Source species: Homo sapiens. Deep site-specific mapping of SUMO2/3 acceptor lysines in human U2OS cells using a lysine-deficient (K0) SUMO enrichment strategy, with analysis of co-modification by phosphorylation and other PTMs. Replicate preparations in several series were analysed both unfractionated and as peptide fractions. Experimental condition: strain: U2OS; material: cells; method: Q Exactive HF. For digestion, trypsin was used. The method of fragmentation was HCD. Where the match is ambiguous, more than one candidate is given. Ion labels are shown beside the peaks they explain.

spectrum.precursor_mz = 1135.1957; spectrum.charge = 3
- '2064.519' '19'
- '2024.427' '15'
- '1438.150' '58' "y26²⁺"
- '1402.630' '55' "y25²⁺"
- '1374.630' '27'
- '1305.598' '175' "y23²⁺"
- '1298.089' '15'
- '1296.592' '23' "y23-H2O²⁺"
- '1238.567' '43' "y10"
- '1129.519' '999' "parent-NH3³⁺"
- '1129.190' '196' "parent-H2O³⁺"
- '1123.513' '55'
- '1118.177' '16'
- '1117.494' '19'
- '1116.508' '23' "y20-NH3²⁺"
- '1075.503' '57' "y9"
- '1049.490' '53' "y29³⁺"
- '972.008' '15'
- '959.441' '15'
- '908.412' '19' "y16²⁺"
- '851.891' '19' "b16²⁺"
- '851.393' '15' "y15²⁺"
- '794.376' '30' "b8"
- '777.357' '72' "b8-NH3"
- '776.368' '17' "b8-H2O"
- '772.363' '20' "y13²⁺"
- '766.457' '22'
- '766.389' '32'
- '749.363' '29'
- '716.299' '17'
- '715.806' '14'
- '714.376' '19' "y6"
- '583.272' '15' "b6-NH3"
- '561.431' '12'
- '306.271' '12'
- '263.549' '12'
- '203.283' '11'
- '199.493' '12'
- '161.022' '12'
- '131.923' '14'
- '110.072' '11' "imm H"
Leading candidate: QETGIAGHPTYQFSANTGPAHYMTEGHLTMR [90%]
Modified residues: none
Chemical formula: C147H219N43O47S2
Theoretical neutral mass: 3402.5510 Da
Precursor error: +4.2 ppm
Share of listed intensity explained: 83%
Backbone bonds with an ion: 10 of 30
Protein match: Dual specificity tyrosine-phosphorylation-regulated kinase 1A (DYRK1A, Q13627)
Position in protein: 710-740
Precursor neutral mass: 3402.565 Da
Stretches of unproven order: Q1-E2, T3-I5, G7-H8, P9-A15, T17-G18, P19-H21, M23-E25, G26-R31